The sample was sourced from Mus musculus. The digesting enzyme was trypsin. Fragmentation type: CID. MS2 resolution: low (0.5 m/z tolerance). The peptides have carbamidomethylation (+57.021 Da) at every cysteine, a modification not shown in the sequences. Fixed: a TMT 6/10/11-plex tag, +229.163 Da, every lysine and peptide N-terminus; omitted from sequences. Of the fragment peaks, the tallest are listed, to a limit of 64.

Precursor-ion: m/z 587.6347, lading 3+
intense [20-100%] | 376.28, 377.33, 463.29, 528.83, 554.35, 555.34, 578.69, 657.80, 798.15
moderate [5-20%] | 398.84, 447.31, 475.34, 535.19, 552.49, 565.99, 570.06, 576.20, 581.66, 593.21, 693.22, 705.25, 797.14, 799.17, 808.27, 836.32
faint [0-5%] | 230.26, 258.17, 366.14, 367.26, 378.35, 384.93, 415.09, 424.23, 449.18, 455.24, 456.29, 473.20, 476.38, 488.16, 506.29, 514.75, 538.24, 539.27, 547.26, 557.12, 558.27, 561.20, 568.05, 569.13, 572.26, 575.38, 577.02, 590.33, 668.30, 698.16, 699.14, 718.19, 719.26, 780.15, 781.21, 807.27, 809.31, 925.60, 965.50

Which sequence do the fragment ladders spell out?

Given a precursor m/z of 587.6347 and a charge of 3+, the neutral mass equals 1759.882 Da.

y ions: C-terminus first, starting mass water plus a proton (19.018):
y1 376.28: +357.26 = K(+229.16)
y2 447.31: +71.03 = A
y3 576.20: +128.89 = E
y4 705.25: +129.05 = E
y5 836.32: +131.07 = M
y6 965.50: +129.18 = E
From the last y ion up to MH+: 795.39 = residues left unassigned

b series from the N-terminal end, starting value H+ (1.007):
b 539.27: +538.26 = residues left unassigned
b 668.30: +129.03 = E

Joining the ladders at b 668.30 and y 965.50: 128.10 = Q

Combined: {538.26}EQEMEEAK. These steps give only the mass of each gap.

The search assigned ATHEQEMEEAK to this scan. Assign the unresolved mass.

538.26: [TMT6plex]-ATH, 538.307 by calculation
The peptide's calculated mass is 1759.882 Da.

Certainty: secure
Marked peaks:
mz,ion
376.28,y1
463.29,b6^2
657.80,b9^2
528.83,b7^2
581.66,precursor-18^3
576.20,y3
447.31,y2
705.25,y4
693.22,b10^2
593.21,b8^2
398.84,b5^2
836.32,y5
668.30,b4
539.27,b3
547.26,y7^2
965.50,y6
577.02,y3 13C